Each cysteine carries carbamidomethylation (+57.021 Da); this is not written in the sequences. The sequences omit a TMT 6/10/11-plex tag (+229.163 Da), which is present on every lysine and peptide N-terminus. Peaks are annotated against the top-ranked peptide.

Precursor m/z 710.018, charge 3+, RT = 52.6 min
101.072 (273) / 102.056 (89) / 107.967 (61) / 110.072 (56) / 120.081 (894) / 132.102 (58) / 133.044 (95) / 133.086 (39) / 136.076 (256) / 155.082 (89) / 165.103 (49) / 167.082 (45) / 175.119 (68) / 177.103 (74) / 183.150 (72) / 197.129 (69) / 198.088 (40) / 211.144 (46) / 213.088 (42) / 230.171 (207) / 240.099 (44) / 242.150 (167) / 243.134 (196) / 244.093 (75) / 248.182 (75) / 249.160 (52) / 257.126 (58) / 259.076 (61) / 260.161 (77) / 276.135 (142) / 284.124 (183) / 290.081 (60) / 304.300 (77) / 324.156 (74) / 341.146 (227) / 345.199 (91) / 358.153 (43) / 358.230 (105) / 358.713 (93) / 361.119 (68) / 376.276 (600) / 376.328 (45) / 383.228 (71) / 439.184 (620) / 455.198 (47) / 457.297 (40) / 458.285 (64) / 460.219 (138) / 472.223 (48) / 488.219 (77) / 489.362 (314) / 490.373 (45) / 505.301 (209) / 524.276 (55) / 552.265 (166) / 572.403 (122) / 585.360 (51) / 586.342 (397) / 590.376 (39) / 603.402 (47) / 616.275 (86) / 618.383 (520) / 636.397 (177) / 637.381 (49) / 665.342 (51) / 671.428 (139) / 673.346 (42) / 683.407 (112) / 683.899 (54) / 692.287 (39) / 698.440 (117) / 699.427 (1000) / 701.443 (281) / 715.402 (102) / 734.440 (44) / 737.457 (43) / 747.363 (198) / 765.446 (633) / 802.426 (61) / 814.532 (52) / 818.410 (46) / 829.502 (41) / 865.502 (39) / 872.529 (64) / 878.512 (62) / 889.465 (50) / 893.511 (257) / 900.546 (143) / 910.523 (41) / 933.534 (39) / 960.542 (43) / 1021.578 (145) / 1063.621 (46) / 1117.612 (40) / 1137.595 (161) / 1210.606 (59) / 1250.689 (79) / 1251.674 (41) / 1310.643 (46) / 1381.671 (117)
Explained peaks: 132.102 (y1), 260.161 (y2), 747.363 (y7), 818.410 (y8), 358.230 (b1), 505.301 (b2), 618.383 (b3), 765.446 (b4), 893.511 (b5), 1021.578 (b6), 1310.643 (b8), 1381.671 (b9), 242.150 (y2-H2O), 243.134 (y2-NH3), 737.457 (a4), 244.093 (int GEG), 284.124 (int PGE), 341.146 (int PGEG), 361.119 (int CEA), 488.219 (int PGEGF), 616.275 (int PGEGFQ), 101.072 (immonium Q), 102.056 (immonium E), 120.081 (immonium F), 133.044 (immonium C(cam)), 230.171 (cleaved tag)
Best match: QFLFQQCEAPGEGFQL - 0.99
Mods: only the fixed ones
Molecular formula: C94[13C]4H143N22[15N]O28S
Calculated mass: 2127.0298 Da
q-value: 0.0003
Protein: Importin subunit alpha-6 (Kpna5, Q56R16)
Residues: 524-539
Species: Rattus norvegicus
Measured neutral mass: 2127.032 Da
Residues the ladder does not order: C7-E8, P10-F14

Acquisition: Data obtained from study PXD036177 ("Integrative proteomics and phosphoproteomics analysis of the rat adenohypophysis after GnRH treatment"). The sample under study is from Rattus norvegicus. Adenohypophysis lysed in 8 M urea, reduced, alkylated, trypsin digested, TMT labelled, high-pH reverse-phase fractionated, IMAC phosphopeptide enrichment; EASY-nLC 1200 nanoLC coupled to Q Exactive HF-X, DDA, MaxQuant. Experimental condition: material: adenohypophysis; multiplexed conditions: negative control and GnRH (gonadorelin) treated. Digestion was done with trypsin. Fragmentation method: HCD.